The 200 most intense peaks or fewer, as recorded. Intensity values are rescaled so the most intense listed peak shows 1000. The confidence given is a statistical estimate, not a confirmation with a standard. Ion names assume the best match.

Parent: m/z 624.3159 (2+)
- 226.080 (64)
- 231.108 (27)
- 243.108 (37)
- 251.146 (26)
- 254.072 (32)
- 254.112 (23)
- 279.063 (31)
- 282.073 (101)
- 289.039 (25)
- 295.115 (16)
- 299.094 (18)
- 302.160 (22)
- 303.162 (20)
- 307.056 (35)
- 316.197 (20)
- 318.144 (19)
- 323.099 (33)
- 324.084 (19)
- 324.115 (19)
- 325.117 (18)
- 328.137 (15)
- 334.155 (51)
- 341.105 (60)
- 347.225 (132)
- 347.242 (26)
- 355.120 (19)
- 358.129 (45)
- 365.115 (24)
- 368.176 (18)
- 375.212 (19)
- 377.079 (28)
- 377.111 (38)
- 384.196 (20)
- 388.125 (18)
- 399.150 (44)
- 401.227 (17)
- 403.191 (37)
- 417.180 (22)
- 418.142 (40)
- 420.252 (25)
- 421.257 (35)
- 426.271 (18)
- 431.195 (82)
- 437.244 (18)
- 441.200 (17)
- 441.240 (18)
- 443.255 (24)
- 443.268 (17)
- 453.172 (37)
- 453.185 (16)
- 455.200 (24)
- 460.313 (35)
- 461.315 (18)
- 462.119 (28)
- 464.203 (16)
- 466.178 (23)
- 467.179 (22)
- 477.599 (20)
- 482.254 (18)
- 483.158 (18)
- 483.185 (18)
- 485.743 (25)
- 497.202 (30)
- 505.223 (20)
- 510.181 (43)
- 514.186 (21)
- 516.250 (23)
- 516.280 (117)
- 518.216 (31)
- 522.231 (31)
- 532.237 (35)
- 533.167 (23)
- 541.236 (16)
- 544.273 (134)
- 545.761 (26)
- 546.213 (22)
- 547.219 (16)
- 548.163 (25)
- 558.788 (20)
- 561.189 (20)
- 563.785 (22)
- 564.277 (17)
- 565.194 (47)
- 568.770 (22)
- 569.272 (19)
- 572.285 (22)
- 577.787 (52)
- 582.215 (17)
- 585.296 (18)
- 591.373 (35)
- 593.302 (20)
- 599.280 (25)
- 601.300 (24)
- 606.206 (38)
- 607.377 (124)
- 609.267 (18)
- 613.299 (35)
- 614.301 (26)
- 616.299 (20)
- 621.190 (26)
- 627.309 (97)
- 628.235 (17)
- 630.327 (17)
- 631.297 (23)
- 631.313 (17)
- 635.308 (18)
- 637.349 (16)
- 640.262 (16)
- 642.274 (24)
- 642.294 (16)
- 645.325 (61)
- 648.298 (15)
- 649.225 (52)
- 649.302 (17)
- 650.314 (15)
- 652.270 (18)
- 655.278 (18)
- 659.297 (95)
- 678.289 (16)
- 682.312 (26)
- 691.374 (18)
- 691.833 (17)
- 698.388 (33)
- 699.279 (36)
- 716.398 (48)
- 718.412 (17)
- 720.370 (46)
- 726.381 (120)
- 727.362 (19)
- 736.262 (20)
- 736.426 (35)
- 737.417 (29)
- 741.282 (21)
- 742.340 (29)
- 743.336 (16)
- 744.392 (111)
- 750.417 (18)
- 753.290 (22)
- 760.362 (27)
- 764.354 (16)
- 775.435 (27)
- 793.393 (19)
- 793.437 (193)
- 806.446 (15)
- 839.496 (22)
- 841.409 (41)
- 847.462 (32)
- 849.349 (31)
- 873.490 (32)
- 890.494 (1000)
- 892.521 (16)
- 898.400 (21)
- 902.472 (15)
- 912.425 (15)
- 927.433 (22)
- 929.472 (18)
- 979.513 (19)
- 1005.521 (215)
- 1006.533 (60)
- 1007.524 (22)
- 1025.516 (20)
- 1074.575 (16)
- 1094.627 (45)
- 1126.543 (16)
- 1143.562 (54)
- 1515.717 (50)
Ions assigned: 226.080 = b_2-NH3+ | 243.108 = b_2+ | 341.105 = b_3-NH3+ | 347.225 = y_3+ | 358.129 = b_3+ | 399.150 = internal-DPGE | 437.244 = y_8-NH3++ | 460.313 = y_4+ | 461.315 = y_4+ isotope | 544.273 = internal-PGEFI | 558.788 = y_10-NH3++ | 607.377 = y_5+ | 645.325 = internal-PGEFIT | 718.412 = y_6-H2O+ | 736.426 = y_6+ | 775.435 = y_7-H2O+ | 793.437 = y_7+ | 890.494 = y_8+ | 1005.521 = y_9+ | 1006.533 = y_9+ isotope
Peptide call: NQDPGEFITVK (prob. 99%)
Mods: none | Molecular formula: C55H86N14O19 | Calculated mass: 1246.6194 Da | Precursor mass error: -1.7 ppm | Cleavages seen: 7 of 10 | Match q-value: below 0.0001 | Source protein: Uncharacterized protein LOC122135912 isoform X1 (LOC122135912, A0A9Q9VYF0) | Location: 166-176 | Precursor neutral mass: 1246.617 Da

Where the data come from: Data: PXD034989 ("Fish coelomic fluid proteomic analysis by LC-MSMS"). Proteins were digested with trypsin. The instrument was timsTOF Pro.